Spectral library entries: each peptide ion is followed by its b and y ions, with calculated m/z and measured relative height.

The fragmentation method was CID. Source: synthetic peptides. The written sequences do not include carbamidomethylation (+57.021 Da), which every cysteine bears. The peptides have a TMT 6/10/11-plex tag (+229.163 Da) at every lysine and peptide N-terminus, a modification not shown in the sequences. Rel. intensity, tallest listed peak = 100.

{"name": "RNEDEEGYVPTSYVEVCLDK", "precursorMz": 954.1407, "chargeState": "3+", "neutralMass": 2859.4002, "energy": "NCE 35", "mz": [315.182,372.696,376.276,382.712,386.271,432.247,437.217,491.303,500.314,501.738,530.249,546.302,604.387,611.781,629.357,661.315,671.350,709.841,721.874,744.384,760.365,764.417,770.400,803.881,819.934,863.486,873.426,885.413,901.466,929.977,934.947,992.528,999.468,1002.469,1049.002,1059.019,1059.490,1091.597,1116.533,1129.018,1185.560,1222.554,1238.075,1243.073,1254.660,1321.622,1341.692,1418.675,1442.740,1539.793,1638.861,1858.946,1997.929], "intensity": [4.00,9.00,42.99,2.00,2.00,4.00,3.00,29.00,1.00,4.00,7.00,4.00,28.00,41.99,5.00,62.99,3.00,5.00,3.00,24.00,5.00,93.99,42.99,18.99,9.00,54.98,12.00,37.01,8.00,3.00,37.99,62.01,100.00,4.00,58.01,2.00,8.00,33.01,3.00,33.01,22.00,15.00,2.00,66.02,6.00,79.00,10.00,7.00,4.00,45.00,3.00,3.00,4.00], "ann": ["b3²⁺","b4²⁺","y1","y4²⁺","b1","y5²⁺","b5²⁺","y2","b2","b6²⁺","b7²⁺","y7²⁺","y3","b8²⁺","b3","b9²⁺","y9²⁺","b10²⁺","y10²⁺","b4","b11²⁺","y4","y11²⁺","b12²⁺","y12²⁺","y5","b5","b13²⁺","y13²⁺","y14²⁺","b14²⁺","y6","b15²⁺","b6","b16²⁺","y16²⁺","b7","y7","y17²⁺","b17²⁺","b18²⁺","b8","y19²⁺","b19²⁺","y8","b9","y9","b10","y10","y11","y12","y14","b15"]}

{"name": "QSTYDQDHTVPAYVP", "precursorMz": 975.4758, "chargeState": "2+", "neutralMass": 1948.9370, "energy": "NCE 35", "mz": [546.292,645.361,653.299,702.825,751.360,786.878,824.399,868.410,883.467,917.944,952.457,1067.484,1204.543,1305.591,1404.659], "intensity": [4.00,1.00,5.00,21.00,1.00,8.00,5.00,37.01,1.00,100.00,1.00,3.00,2.00,2.00,20.00], "ann": ["y5","y6","b9²⁺","y12²⁺","b11²⁺","b12²⁺","b5","b13²⁺","y8","b14²⁺","b6","b7","b8","b9","b10"]}

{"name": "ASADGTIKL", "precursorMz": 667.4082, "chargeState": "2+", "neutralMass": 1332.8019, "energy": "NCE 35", "mz": [301.207,352.249,388.239,459.276,473.792,489.360,574.303,601.861,602.444,631.325,703.492,732.373,760.513,845.457,875.540,946.577,1033.609], "intensity": [16.00,1.00,12.00,10.00,18.01,23.00,98.00,6.00,100.00,8.00,3.00,8.00,64.01,8.00,8.00,5.00,7.00], "ann": ["b1","y4²⁺","b2","b3","y7²⁺","y2","b4","b8²⁺","y3","b5","y4","b6","y5","b7","y6","y7","y8"]}

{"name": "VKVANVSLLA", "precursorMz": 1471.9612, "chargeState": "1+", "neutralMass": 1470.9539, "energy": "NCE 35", "mz": [686.497,785.565,856.602,970.645,1069.713,1143.730,1156.745,1269.829,1382.914], "intensity": [17.00,17.00,14.00,37.99,52.00,13.00,33.01,54.98,100.00], "ann": ["b2","b3","b4","b5","b6","y9","b7","b8","b9"]}

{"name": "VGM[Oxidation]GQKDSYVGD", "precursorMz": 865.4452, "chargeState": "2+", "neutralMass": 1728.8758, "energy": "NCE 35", "mz": [329.239,386.260,506.761,533.295,538.320,540.230,595.834,639.350,655.257,718.376,720.881,770.416,798.926,1012.515,1140.573,1190.660,1197.595,1344.630,1401.652], "intensity": [10.00,4.00,5.00,2.00,6.00,1.00,100.00,12.00,1.00,2.00,56.01,89.99,25.00,5.00,2.00,2.00,8.00,2.00,10.00], "ann": ["b1","b2","y7²⁺","b3","b6²⁺","y5","b7²⁺","b8²⁺","y6","b5","b9²⁺","b10²⁺","b11²⁺","y7","y8","b7","y9","y10","y11"]}

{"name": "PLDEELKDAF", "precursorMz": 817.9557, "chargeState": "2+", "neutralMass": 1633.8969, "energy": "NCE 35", "mz": [440.307,555.334,642.384,654.848,684.377,699.898,709.408,735.416,822.492,926.503,951.535,1080.578,1195.604], "intensity": [4.00,36.01,13.00,1.00,5.00,100.00,3.00,22.00,2.00,3.00,3.00,13.00,2.00], "ann": ["b2","b3","b7²⁺","y9²⁺","b4","b8²⁺","y4","b9²⁺","y5","b6","y6","y7","y8"]}

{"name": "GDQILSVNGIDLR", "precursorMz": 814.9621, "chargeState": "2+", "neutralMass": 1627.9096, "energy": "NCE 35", "mz": [288.203,402.219,403.230,530.277,573.336,643.361,687.378,756.445,786.447,843.477,873.479,942.546,986.563,1056.589,1099.647,1113.610,1226.694,1227.706,1341.721,1342.733,1454.805], "intensity": [75.00,35.01,5.00,20.00,50.00,30.00,10.00,30.00,39.99,15.00,20.00,15.00,20.00,20.00,30.00,5.00,10.00,35.01,100.00,54.98,10.00], "ann": ["y2","b2","y3","b3","y5","b4","y6","b5","y7","b6","y8","b7","y9","b8","y10","b9","b10","y11","b11","y12","b12"]}

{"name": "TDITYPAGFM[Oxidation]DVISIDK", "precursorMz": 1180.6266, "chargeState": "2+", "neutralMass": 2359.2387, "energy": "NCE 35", "mz": [376.276,446.245,491.303,559.329,604.387,660.377,691.419,769.410,804.503,823.440,850.942,903.571,920.493,991.530,1018.598,1048.551,1165.634,1195.620,1312.702,1342.655,1369.724,1440.761,1457.682,1537.813,1556.750,1669.834,1700.877,1756.866,1801.924,1869.951,1915.008,1984.978], "intensity": [27.00,37.99,11.00,18.01,6.00,34.01,27.00,4.00,11.00,87.01,2.00,34.01,4.00,16.00,6.00,6.00,3.00,6.00,4.00,3.00,12.00,4.00,22.00,100.00,6.00,14.00,15.00,3.00,13.00,4.00,12.00,23.00], "ann": ["y1","b2","y2","b3","y3","b4","y4","y12²⁺","y5","b5","y13²⁺","y6","b6","b7","y7","b8","y8","b9","y9","b10","y10","y11","b11","y12","b12","b13","y13","b14","y14","b15","y15","b16"]}

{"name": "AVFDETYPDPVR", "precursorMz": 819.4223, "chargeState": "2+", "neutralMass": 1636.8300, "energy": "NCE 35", "mz": [301.207,371.240,400.276,547.344,583.320,662.371,746.383,791.414,847.431,892.461,976.473,1055.525,1091.500,1238.569,1267.604,1337.637,1463.726], "intensity": [7.00,83.98,8.00,5.00,5.00,46.00,4.00,15.00,10.00,11.00,33.01,21.00,5.00,10.00,100.00,7.00,3.00], "ann": ["b1","y3","b2","b3","y5","b4","y6","b5","y7","b6","y8","b7","y9","y10","b9","y11","b11"]}

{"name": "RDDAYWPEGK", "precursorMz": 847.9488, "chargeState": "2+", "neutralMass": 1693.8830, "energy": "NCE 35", "mz": [376.276,386.271,425.716,433.297,501.298,504.771,518.756,562.340,567.282,597.803,616.325,631.804,655.317,659.393,660.315,687.362,850.426,1008.535,1036.505,1079.572,1133.558,1194.599,1262.600,1309.626,1319.622], "intensity": [34.01,14.00,1.00,45.00,18.99,3.00,7.00,16.00,2.00,3.00,64.99,2.00,2.00,100.00,27.00,10.00,3.00,31.01,37.01,75.00,3.00,27.00,28.00,12.00,10.00], "ann": ["y1","b1","b5²⁺","y2","b2","y6²⁺","b6²⁺","y3","b7²⁺","y8²⁺","b3","b8²⁺","y9²⁺","y4","b9²⁺","b4","b5","y6","b6","y7","b7","y8","b8","y9","b9"]}

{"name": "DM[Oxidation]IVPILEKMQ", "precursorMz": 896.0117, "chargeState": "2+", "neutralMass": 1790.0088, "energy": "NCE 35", "mz": [345.197,492.233,495.796,544.323,593.857,605.317,635.375,650.399,704.385,723.917,757.457,764.417,801.438,822.977,877.501,914.522,990.586,1027.606,1087.638,1156.649,1186.707,1299.791,1446.826,1644.947], "intensity": [26.00,4.00,1.00,3.00,3.00,10.00,10.00,2.00,23.00,5.00,17.00,16.00,6.00,100.00,33.01,5.00,2.00,9.00,50.98,7.00,12.00,5.00,11.00,2.00], "ann": ["b1","b2","y6²⁺","y7²⁺","y8²⁺","b3","y3","y9²⁺","b4","y10²⁺","b9²⁺","y4","b5","b10²⁺","y5","b6","y6","b7","y7","b8","y8","y9","y10","b10"]}